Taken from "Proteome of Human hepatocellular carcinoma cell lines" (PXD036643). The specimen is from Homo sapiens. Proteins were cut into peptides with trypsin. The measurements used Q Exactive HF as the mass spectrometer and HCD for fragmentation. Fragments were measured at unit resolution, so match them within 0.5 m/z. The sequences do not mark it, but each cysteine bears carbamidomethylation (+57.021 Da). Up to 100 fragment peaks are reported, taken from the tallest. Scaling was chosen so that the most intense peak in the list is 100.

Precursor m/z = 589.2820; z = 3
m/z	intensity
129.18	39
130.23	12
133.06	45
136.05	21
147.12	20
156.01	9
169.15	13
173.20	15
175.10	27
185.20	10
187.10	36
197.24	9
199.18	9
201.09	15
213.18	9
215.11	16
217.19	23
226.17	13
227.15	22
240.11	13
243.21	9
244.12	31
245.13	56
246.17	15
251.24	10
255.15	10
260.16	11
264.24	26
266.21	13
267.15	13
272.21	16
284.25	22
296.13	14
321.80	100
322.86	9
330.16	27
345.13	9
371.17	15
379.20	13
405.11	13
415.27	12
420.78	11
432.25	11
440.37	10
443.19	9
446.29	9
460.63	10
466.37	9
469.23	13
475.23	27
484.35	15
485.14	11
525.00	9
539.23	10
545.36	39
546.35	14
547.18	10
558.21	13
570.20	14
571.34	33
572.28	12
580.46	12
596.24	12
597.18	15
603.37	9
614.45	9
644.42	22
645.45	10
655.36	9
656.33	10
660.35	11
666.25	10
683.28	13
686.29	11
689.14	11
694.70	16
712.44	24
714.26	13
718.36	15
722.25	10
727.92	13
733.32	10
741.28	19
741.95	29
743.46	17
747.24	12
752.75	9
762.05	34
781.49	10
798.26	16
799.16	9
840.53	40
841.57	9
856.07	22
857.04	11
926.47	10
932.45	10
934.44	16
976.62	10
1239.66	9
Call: DQSDDDHLKDLSLHK
Posterior probability: 0.99
Mods: none | Chemical formula: C73H116N22O29 | Theoretical neutral mass: 1764.8279 Da | Share of listed intensity explained: 20% | Species: Homo sapiens | Order not fixed by the main ion series: D1-Q2, D6-L8, D10-L11, S12-L13
Labelled peaks:
129.18  y1-18
147.12  y1
244.12  b2
266.21  y2-18
267.15  y2-17
284.25  y2
420.78  y7^2+
484.35  y4
603.37  y10^2+
712.44  y6
718.36  y12^2+
741.95  b13^2+
762.05  y13^2+
840.53  y7
841.57  y7 iso1
926.47  b8